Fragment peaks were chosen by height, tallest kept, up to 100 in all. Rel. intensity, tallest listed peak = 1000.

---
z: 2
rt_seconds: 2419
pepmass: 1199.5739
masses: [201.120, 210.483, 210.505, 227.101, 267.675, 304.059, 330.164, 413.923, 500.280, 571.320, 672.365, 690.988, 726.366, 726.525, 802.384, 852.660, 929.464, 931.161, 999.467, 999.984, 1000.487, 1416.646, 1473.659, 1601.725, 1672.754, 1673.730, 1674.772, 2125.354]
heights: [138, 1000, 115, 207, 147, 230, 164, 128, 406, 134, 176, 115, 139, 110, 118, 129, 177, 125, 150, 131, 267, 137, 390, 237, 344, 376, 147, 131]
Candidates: {"TVEAPEVAQGGEETAGAETAPEVR": "99%"}
Modifications: none
Intensity explained: 51%
Backbone bonds with an ion: 12 of 23
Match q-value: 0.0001
Protein match: DnaK family protein (TGME49_219310, A0A125YW69)
Protein's organism: Toxoplasma gondii
Neutral mass: 2397.133 Da
Annotated peaks: 500.280 [y4], 1473.659 [y15], 1672.754 [y17], 1000.487 [y10], 1601.725 [y16], 227.101 [int(PE)], 929.464 [y9], 672.365 [y6], 330.164 [b3], 999.467 [y20²⁺], 726.366 [b7], 201.120 [b2], 1416.646 [y14], 571.320 [y5]

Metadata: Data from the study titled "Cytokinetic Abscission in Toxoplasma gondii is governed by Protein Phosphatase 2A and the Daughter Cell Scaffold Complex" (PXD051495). The specimen is from Toxoplasma gondii. Protease used: trypsin. MS/MS acquired on Q Exactive HF.